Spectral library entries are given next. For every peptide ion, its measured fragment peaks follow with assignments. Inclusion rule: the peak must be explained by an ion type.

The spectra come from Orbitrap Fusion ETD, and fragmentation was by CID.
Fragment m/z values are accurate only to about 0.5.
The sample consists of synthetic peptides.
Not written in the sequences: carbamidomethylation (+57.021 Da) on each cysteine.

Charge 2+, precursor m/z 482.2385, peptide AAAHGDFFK
147.10=54 [y1+]
294.12=54 [y2+]
323.15=135 [a4+]
351.17=184 [b4+]
375.74=871 [y6++]
408.16=46 [b5+]
411.29=1000 [y7++]
423.31=42 [y3-H2O+]
441.23=469 [y3+]
442.22=86 [y3+ iso1]
446.61=353 [y8++]
473.01=790 [precursor-H2O++]
523.22=381 [b6+]
524.18=63 [b6+ iso1]
613.30=546 [y5+]
614.27=148 [y5+ iso1]
670.28=100 [b7+]
671.39=45 [b7+ iso1]
750.33=284 [y6+]
751.30=86 [y6+ iso1]
789.41=45 [a8+]
817.34=325 [b8+]
818.35=83 [b8+ iso1]
821.38=163 [y7+]
822.41=41 [y7+ iso1]
Assignment confidence: 0.99

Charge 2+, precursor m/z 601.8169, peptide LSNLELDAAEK
315.09=128 [b3+]
400.31=109 [a4+]
418.22=87 [y4+]
428.25=154 [b4+]
533.27=174 [y5+]
539.36=72 [b5-H2O+]
540.31=78 [b5-NH3+]
545.32=125 [y10++]
557.33=262 [b5+]
558.24=86 [b5+ iso1]
592.64=1000 [precursor-H2O++]
646.33=304 [y6+]
647.44=78 [y6+ iso1]
775.41=548 [y7+]
776.47=161 [y7+ iso1]
888.47=127 [y8+]
1002.58=201 [y9+]
1056.52=73 [b10+]
1089.50=76 [y10+]
Assignment confidence: 0.99

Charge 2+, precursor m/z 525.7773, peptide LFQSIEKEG
233.13=250 [a2+]
261.15=250 [b2+]
333.20=172 [y3+]
371.22=191 [b3-H2O+]
389.23=164 [b3+]
458.21=90 [b4-H2O+]
462.21=390 [y4+]
469.24=93 [y8++]
476.30=113 [b4+]
488.39=773 [b8++]
516.63=1000 [precursor-H2O++]
571.37=132 [b5-H2O+]
575.30=136 [y5+]
589.31=123 [b5+]
662.33=503 [y6+]
663.39=106 [y6+ iso1]
700.33=79 [b6-H2O+]
718.42=141 [b6+]
772.30=61 [y7-H2O+]
790.40=573 [y7+]
791.32=133 [y7+ iso1]
846.47=174 [b7+]
847.43=71 [b7+ iso1]
Assignment confidence: 0.99

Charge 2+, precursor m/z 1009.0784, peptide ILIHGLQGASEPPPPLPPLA
397.21=576 [y4+]
398.20=98 [y4+ iso1]
647.38=23 [b6+]
704.46=91 [y7+]
705.53=35 [y7+ iso1]
775.47=54 [b7+]
776.51=30 [b7+ iso1]
801.52=129 [y8+]
802.49=55 [y8+ iso1]
859.69=106 [b17++]
898.52=1000 [y9+]
899.50=484 [y9+ iso1]
903.51=114 [b9+]
904.53=43 [b9+ iso1]
964.52=107 [b19++]
972.58=27 [b10-H2O+]
973.49=30 [b10-NH3+]
990.71=89 [b10+]
1027.63=26 [y10+]
1101.60=153 [b11-H2O+]
1114.62=53 [y11+]
1115.71=39 [y11+ iso1]
1119.61=935 [b11+]
1120.61=529 [b11+ iso1]
1216.61=108 [b12+]
1217.63=68 [b12+ iso1]
1242.65=46 [y13+]
1243.64=36 [y13+ iso1]
1313.74=56 [b13+]
1314.68=41 [b13+ iso1]
1410.86=26 [b14+]
1411.78=22 [b14+ iso1]
1602.87=22 [b16-H2O+]
1603.93=30 [b16-NH3+]
1620.91=836 [b16+]
1621.86=784 [b16+ iso1]
Assignment confidence: 0.99

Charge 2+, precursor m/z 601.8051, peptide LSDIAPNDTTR
298.15=73 [b3-H2O+]
316.16=151 [b3+]
401.23=225 [a4+]
429.27=160 [b4+]
472.27=120 [a5+]
482.21=144 [b5-H2O+]
500.25=494 [b5+]
545.21=83 [y10++]
592.55=680 [precursor-H2O++]
703.32=1000 [y6+]
704.34=188 [y6+ iso1]
774.36=639 [y7+]
775.35=126 [y7+ iso1]
887.44=74 [y8+]
1002.56=99 [y9+]
Assignment confidence: 0.99

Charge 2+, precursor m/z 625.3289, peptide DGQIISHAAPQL
357.19=671 [y3+]
358.25=48 [y3+ iso1]
597.18=60 [b6-NH3+]
597.98=24 [b6-NH3+ iso1]
616.08=183 [precursor-H2O++]
751.48=27 [b7+]
836.42=22 [y8+]
893.42=1000 [b9+]
894.43=260 [b9+ iso1]
Assignment confidence: 0.98